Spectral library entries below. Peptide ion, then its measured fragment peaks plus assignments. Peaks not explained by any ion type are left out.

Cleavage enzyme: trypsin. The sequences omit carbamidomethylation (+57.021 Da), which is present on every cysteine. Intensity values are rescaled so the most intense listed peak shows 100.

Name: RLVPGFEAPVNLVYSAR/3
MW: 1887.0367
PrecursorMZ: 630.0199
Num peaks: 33
102.055 23 immonium E
112.087 8 immonium R-NH3
120.081 100 immonium F
136.075 60 immonium Y
159.076 13 int. SA
169.133 32 int. VP-CO
175.118 48 y(1)
185.165 19 int. LV-CO
197.128 24 int. VP
200.139 13 int. NL-CO
201.087 9 int. EA
213.159 11 int. LV
228.134 10 int. NL
311.170 29 int. PVN
333.187 12 y(3)
369.259 31 b(3)
431.191 12 int. PGFE
496.250 41 y(4)
509.787 11 y(9)²⁺
523.333 38 b(5)
595.318 45 y(5)
670.401 35 b(6)
708.402 17 y(6)
771.449 20 a(7)
799.443 76 b(7)
822.444 72 y(7)
842.490 18 a(8)
870.480 64 b(8)
921.512 16 y(8)
1001.544 8 y(9)-NH3
1018.566 63 y(9)
1089.603 9 y(10)
1180.645 10 b(11)
Confidence: almost certain, 99%